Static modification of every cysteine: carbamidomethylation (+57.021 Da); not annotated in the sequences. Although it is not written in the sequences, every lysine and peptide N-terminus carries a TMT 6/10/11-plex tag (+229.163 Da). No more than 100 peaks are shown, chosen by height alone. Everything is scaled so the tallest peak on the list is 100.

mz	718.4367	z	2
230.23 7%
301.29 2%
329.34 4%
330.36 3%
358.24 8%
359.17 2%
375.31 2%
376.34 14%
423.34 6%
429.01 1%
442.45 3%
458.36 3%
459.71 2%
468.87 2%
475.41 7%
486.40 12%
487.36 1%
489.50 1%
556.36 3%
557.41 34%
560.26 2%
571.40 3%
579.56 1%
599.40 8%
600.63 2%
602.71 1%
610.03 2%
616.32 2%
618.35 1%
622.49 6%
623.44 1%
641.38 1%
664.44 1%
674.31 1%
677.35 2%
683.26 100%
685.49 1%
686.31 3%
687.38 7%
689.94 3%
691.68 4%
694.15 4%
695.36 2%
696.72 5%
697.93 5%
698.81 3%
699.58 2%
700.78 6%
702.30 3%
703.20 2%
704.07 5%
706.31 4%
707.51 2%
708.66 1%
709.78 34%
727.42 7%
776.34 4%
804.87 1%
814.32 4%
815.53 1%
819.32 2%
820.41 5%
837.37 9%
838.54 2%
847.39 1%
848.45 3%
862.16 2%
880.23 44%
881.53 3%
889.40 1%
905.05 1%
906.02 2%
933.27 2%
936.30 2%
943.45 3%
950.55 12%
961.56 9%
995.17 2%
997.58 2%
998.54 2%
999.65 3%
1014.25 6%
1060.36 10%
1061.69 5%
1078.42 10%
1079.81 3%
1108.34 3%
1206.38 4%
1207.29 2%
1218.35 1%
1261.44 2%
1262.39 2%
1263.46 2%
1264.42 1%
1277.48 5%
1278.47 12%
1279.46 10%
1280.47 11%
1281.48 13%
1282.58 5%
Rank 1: QQLQSFVK (0.99)
Modified residues: only the fixed ones | Chemical formula: C60[13C]8H112N14[15N]2O17 | Mass error: -0.8 ppm | Cleavages seen: 7 of 7 | Protein: Arf-GAP with coiled-coil, ANK repeat and PH domain-containing protein 3 (ACAP3, Q96P50) | Residues: 105-112 | Taxon: Homo sapiens | Observed mass: 1434.859 Da
Peak assignments:
  358.24 b1
  359.17 b1 M+1
  376.34 y1
  475.41 y2
  486.40 b2
  487.36 b2 M+1
  571.40 a3
  599.40 b3
  622.49 y3
  623.44 y3 M+1
  709.78 precursor-H2O++
  727.42 b4
  814.32 b5
  820.41 y5-NH3
  837.37 y5
  838.54 y5 M+1
  943.45 b6-H2O
  950.55 y6
  961.56 b6
  1061.69 y7-NH3
  1078.42 y7

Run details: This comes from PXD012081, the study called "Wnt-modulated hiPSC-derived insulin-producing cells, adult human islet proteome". In terms of species, the sample is from Homo sapiens. Experimental condition: run type: fraction series; material: hiPSC-derived pancreatic endocrine cells and adult pancreatic islets (mixed in TMT pool); extract: basic pH reversed-phase peptide fraction. The digestion used trypsin. The spectra come from Orbitrap Fusion, and fragmentation was by CID. The fragment scans are low resolution (about ±0.5 m/z).